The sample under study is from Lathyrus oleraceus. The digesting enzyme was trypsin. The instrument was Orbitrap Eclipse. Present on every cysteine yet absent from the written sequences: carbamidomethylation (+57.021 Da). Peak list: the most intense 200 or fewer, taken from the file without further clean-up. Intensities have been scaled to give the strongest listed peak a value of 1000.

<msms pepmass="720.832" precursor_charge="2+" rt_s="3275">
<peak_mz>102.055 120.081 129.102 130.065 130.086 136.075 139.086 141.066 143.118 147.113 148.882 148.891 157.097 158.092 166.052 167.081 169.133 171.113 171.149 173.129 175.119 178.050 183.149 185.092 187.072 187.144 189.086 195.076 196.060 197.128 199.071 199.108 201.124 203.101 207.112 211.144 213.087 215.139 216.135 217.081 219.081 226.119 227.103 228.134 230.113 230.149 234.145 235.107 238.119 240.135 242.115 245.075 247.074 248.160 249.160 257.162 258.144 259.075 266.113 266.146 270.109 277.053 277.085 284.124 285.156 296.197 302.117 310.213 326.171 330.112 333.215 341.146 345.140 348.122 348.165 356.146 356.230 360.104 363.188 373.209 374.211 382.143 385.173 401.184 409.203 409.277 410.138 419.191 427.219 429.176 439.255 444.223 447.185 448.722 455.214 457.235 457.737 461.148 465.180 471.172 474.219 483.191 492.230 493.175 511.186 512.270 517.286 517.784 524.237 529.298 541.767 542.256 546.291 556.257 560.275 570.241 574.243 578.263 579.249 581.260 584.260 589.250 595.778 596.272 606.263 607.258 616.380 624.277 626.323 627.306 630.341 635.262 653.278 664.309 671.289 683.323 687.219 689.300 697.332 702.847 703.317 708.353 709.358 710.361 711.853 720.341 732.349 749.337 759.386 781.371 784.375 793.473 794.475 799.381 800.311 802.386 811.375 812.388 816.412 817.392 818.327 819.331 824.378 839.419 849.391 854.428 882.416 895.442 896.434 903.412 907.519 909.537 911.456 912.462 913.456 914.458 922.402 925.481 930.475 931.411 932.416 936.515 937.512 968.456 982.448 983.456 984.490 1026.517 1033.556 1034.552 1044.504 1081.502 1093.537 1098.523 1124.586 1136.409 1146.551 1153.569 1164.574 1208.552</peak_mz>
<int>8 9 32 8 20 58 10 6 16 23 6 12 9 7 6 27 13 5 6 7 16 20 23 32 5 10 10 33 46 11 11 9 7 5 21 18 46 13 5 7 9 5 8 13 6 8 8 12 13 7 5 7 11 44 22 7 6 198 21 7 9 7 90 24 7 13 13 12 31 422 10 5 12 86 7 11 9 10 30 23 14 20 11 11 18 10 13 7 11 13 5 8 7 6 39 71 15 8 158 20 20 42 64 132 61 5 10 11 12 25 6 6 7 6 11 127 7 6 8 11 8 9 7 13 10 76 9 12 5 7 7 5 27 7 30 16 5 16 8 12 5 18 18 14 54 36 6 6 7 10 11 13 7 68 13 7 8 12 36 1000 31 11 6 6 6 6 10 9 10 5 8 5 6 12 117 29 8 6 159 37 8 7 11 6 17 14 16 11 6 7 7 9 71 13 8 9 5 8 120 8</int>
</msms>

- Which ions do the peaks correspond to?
  y1 +K (147.113), y2 +T (248.160), y3 +D (363.188), y4 +E (492.230), y5 +D (607.258), y7 +PL (817.392), y7^2 (409.203), y8 +I (930.475), y9 +Y (1093.537), y10 +A (1164.574), b2 +EM(ox) (277.085), b3 +A (348.122), b4 +Y (511.186), b5 +I (624.277), y1-H2O (129.102), y1-NH3 (130.086), y2-H2O (230.149), y4-H2O (474.219), y5-H2O (589.250), y7-H2O (799.381), y8-H2O (912.462), y8-NH3 (913.456), y8-NH3^2 (457.235), b2-CH4SO (213.087), b2-H2O (259.075), b3-CH4SO (284.124), b3-H2O (330.112), b4-CH4SO (447.185), b4-H2O (493.175), b5-CH4SO (560.275), b5-H2O (606.263), b6-H2O (703.317), a1 (102.055), a4 (483.191), a5 (596.272), int IP-CO (183.149), int DT-CO (189.086), int DT-H2O (199.071), int AY-CO (207.112), int IP (211.144), int DT (217.081), int M(ox)A (219.081), int AY (235.107), int DE (245.075), int PLD (326.171), int DED (360.104), int YIP (374.211), int M(ox)AY (382.143), int IPLD (439.255), int PLDE (455.214), int DEDT (461.148), int PLDED (570.241), int PLDEDT (671.289), Imm-Y (136.075), y8-NH3^2 isotope (457.737), y8-NH3 isotope (914.458)

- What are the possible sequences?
  EM(ox)AYIPLDEDTK (very high)

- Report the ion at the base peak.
  m/z 817.392 is assigned as y7, that is, the last 7 residues (PLDEDTK), charge 1+.

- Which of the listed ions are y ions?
  y1, y2, y3, y4, y5, y7, y8, y9 and y10.